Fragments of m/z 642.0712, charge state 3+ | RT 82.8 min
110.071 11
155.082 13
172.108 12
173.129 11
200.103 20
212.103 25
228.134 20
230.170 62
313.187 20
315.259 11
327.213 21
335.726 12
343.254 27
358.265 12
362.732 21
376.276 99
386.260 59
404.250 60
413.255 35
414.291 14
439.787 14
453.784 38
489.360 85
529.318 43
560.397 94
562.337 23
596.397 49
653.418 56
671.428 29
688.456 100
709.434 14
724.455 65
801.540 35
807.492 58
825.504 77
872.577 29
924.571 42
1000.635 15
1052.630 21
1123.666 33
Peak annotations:
688.456 y4
376.276 y1
560.397 y3
489.360 y2
825.504 b7
724.455 b6
230.170 whole tag
386.260 b2
807.492 b7-H2O
653.418 b5
596.397 b4
924.571 b8
801.540 y5
1123.666 b10
872.577 y6
671.428 y4-NH3
1052.630 b9
313.187 int(QAI)
228.134 int(VQ)
200.103 int(QA)
1000.635 y7
358.265 a2
172.108 int(QA-CO)
First choice: [TMT6plex]-GVPIGATVQAIQAIK[TMT6plex]
Estimated confidence: firm
PTMs: a TMT 6/10/11-plex tag on the N-terminus and a TMT 6/10/11-plex tag on K15 | Molecular formula: C82[13C]8H156N20[15N]2O23 | Theoretical neutral mass: 1923.1923 Da | Error: -0.3 ppm | Matched intensity: 73% | Bond coverage: 12 of 14 | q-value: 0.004 | From protein: Allophycocyanin beta chain (apcB, P06113) | Residues: 120-134 | Protein's organism: Synechococcus sp. | Termini: one end was not made by the enzyme

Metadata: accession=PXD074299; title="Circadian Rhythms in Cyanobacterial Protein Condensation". Organism of origin: Synechococcus elongatus PCC 7942 = FACHB-805. Sample details: strain: PCC 7942; time: dusk; extract: soluble supernatant fraction. Cleaved with trypsin. Note that the data were acquired on Orbitrap Fusion Lumos with HCD fragmentation.